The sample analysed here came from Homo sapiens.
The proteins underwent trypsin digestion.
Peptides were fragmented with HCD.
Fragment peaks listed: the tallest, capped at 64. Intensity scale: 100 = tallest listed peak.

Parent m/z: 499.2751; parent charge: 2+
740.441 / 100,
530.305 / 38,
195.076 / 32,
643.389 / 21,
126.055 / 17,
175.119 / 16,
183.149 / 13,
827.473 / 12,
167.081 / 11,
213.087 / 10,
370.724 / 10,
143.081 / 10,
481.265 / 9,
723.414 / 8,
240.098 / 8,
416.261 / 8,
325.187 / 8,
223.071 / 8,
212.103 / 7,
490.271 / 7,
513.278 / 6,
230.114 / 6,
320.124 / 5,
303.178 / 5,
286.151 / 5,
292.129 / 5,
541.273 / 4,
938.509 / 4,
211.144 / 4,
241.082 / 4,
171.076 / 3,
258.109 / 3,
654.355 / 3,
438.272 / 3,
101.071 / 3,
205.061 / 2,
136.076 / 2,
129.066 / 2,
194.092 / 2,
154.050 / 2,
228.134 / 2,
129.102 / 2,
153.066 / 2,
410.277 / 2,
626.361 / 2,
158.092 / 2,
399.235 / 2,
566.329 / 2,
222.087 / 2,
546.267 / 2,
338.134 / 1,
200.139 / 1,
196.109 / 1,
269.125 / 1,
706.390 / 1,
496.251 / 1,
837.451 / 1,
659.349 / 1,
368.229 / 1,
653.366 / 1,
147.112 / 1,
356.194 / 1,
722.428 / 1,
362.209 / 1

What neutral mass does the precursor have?
From (m/z − 1.00728) × 2 we get 996.536 Da.

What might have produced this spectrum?
[+42.0106]-QSPINLQR - almost certain

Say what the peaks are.
175.119,y1
303.178,y2
416.261,y3
530.305,y4
643.389,y5
740.441,y6
370.724,y6 2+
827.473,y7
171.076,b1
258.109,b2
158.092,y1-NH3
286.151,y2-NH3
399.235,y3-NH3
513.278,y4-NH3
626.361,y5-NH3
723.414,y6-NH3
362.209,y6-NH3 2+
240.098,b2-H2O
241.082,b2-NH3
338.134,b3-NH3
143.081,a1
230.114,a2
490.271,p-H2O 2+
183.149,internal PI-CO
200.139,internal IN-CO
211.144,internal PI
228.134,internal IN
325.187,internal PIN
356.194,internal NLQ
438.272,internal PINL
566.329,internal PINLQ
101.071,immonium Q

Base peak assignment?
The peak at m/z 740.441 is y6: the last 6 residues (PINLQR), charge 1+.

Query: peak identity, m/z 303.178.
m/z 303.178 = y2; the last 2 residues (QR), charge 1+.

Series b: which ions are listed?
b1 and b2.